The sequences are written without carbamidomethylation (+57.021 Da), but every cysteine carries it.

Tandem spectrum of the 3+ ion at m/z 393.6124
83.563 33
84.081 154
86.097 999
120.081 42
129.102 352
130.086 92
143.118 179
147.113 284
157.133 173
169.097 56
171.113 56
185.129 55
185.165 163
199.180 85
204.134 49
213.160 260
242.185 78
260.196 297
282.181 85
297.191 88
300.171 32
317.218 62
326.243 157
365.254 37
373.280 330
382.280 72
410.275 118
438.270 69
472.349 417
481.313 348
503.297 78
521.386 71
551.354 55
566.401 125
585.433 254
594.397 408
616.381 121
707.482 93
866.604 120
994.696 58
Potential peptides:
1) ALKPAILVLLK | 99%
Molecular formula: C58H107N13O12
Theoretical neutral mass: 1177.8162 Da
Intensity explained: 85%
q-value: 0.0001
Residues the ladder does not order: A1-L2
Marked peaks: 86.10 (imm(L/I)), 472.35 (y4), 594.40 (b6), 129.10 (y1-H2O), 481.31 (b5), 373.28 (y3), 260.20 (y2), 147.11 (y1), 213.16 (LV internal), 585.43 (y5), 157.13 (a2), 185.17 (LV-CO internal), 326.24 (ILV internal), 84.08 (imm(K-NH3)), 566.40 (a6), 866.60 (y8), 410.28 (b4), 707.48 (b7), 130.09 (y1-NH3), 297.19 (KPA internal), 282.18 (PAI internal), 242.19 (y2-H2O), 382.28 (a4), 994.70 (y9), 169.10 (PA internal), 185.13 (b2)

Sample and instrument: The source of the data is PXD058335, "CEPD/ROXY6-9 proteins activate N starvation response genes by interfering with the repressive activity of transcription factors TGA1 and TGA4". The sample under study is from Arabidopsis thaliana. Sample conditions: strain: Col-0; material: root; treatment: biotin 150 µM, 1 h; extract: streptavidin pull-down of biotinylated proteins. Digestion was done with trypsin. Instrument = Q Exactive HF. The peak lists were processed by MaxQuant, which moves fragments of known charge to their 1+ m/z.